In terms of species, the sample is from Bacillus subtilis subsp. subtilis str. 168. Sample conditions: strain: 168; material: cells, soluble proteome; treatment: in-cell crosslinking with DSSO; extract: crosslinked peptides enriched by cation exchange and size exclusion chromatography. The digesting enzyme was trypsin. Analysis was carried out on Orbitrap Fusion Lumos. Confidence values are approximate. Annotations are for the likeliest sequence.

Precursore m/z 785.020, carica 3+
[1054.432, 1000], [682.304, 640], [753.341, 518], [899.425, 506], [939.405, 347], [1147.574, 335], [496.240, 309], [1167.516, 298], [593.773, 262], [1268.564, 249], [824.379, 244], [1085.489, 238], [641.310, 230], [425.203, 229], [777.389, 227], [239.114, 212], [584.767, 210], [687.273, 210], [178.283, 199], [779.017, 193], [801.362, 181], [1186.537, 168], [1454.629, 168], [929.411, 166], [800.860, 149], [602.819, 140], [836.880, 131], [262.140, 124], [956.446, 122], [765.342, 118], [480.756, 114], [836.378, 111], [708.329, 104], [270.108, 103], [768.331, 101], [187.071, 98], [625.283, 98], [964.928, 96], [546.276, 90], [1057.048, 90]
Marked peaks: 187.071 = int GE, 239.114 = a2, 262.140 = y2, 425.203 = y3, 496.240 = y4, 584.767 = b11-18^2, 593.773 = b11^2, 625.283 = y5, 641.310 = b12-18^2, 682.304 = y6, 687.273 = b6, 753.341 = y7, 765.342 = b14^2, 768.331 = b7-18, 779.017 = prec-18^3, 800.860 = b15^2, 801.362 = b15^2 iso1, 824.379 = y8, 836.378 = b16^2, 836.880 = b16^2 iso1, 899.425 = b8, 929.411 = b18^2, 939.405 = y9, 956.446 = b9, 964.928 = b19^2, 1054.432 = y10, 1085.489 = b10, 1167.516 = y11, 1186.537 = b11, 1268.564 = y12, 1454.629 = y14
Top hit: EHGSFEVIGETLDDAAGEAYDK
Confidence: 99%
Formula: C101H149N25O40
Share of listed intensity explained: 85%
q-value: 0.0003
Protein: tRNA N6-adenosine threonylcarbamoyltransferase (tsaD, O05518)
Position in protein: 152-173
Observed mass: 2352.038 Da